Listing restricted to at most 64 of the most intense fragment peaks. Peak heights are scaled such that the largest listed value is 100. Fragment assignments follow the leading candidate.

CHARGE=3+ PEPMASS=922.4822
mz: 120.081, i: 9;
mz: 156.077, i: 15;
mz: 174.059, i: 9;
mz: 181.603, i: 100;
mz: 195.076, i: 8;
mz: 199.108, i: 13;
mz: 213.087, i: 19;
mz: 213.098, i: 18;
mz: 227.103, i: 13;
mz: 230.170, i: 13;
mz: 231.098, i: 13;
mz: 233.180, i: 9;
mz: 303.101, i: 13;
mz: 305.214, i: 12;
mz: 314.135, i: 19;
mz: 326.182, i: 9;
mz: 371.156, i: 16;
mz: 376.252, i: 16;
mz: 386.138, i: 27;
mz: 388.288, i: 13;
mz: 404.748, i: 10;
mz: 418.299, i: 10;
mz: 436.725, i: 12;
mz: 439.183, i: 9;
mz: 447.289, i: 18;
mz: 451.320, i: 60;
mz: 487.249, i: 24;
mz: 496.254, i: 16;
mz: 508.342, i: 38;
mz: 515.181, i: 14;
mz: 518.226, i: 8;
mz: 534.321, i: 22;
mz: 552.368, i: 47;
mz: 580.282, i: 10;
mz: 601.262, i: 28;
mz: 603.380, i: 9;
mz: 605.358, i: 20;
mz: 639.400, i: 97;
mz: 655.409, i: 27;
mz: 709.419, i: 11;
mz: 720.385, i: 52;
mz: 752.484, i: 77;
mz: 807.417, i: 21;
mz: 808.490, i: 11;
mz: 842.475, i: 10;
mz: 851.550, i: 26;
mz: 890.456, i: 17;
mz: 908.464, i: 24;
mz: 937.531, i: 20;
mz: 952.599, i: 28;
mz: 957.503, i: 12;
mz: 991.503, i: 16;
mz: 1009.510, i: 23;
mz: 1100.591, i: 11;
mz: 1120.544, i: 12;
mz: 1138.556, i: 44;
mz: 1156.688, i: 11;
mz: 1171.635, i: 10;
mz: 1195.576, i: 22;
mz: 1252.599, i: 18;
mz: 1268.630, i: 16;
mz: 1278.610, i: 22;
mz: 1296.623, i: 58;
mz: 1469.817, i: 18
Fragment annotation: 120.081: F immonium | 199.108: int. TP | 213.087: int. TE-H2O | 231.098: int. TE | 305.214: cleaved tag | 314.135: int. PTD | 371.156: int. PTDG | 376.252: b1 | 447.289: b2 | 451.320: y1 | 518.226: int. PTDGF | 534.321: b3 | 552.368: y2 | 605.358: b4 | 639.400: y3 | 720.385: b5 | 752.484: y4 | 807.417: b6 | 851.550: y5 | 890.456: b7-H2O | 908.464: b7 | 952.599: y6 | 991.503: b8-H2O | 1009.510: b8 | 1120.544: b9-H2O | 1138.556: b9 | 1156.688: y8 | 1195.576: b10 | 1268.630: a11 | 1278.610: b11-H2O | 1296.623: b11 | 1469.817: y11
First choice: [TMTpro]-AASADSTTEGTPTDGFTVLSTK[TMTpro] (0.99)
Calculated mass: 2764.4264 Da
Precursor error: -0.6 ppm
Bonds covered: 18 of 21
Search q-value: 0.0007
Protein: Core histone macro-H2A.1 (Macroh2a1, Q9QZQ8)
Organism: Mus musculus

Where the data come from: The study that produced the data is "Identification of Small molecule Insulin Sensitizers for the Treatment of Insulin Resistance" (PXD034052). Species: Mus musculus. Sample conditions: multiplex: pooled TMTpro-16plex channels of mixed experimental conditions. The peptides result from digestion with trypsin. MS2 spectra: HCD, acquired on Orbitrap Eclipse.